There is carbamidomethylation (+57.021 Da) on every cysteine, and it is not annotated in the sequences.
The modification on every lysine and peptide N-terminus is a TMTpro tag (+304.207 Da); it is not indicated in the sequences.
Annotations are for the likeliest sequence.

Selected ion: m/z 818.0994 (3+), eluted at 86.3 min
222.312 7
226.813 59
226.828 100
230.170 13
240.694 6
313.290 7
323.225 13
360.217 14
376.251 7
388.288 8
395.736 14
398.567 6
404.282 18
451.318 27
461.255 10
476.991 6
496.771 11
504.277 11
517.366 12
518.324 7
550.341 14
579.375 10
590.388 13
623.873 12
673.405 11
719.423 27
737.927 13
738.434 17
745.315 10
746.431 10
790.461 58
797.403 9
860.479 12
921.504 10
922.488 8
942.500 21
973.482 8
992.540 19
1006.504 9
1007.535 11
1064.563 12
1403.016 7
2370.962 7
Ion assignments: b_1 (376.251), b_3 (590.388), b_4 (719.423), b_5 (790.461), b_6 (921.504), y_8-CH4SO (942.500), b_7 (992.540), y_8 (1006.504)
Shortlist:
#1 ATLEAMALQNVDILNTM(+15.99)QR [0.90]
Mods: oxidation on M17 | Molecular formula: C97[13C]7H179N27[15N]2O34S2 | Monoisotopic mass: 2451.2786 Da | Precursor error: -0.9 ppm | Matched intensity: 24% | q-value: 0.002 | Source protein: Glycerol kinase (glpK, Q6MJQ2) | Residues: 381-399 | Taxon: Bdellovibrio bacteriovorus | Order taken from the database: T2-L3, L8-V11, D12-R19

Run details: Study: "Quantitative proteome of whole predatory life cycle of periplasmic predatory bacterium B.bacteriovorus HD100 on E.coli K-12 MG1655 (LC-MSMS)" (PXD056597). Sample organism: Bdellovibrio bacteriovorus HD100. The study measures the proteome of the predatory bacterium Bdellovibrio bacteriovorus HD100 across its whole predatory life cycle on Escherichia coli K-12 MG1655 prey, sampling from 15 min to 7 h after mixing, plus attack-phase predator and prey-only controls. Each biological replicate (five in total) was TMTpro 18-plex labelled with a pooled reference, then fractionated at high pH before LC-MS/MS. Recorded for this sample: strain: HD100 and K-12 MG1655; material: cell pellet; genotype: wild type; medium: Ca/HEPES buffer. Digestion of the proteins employed trypsin. Spectra were acquired on Orbitrap Fusion Lumos.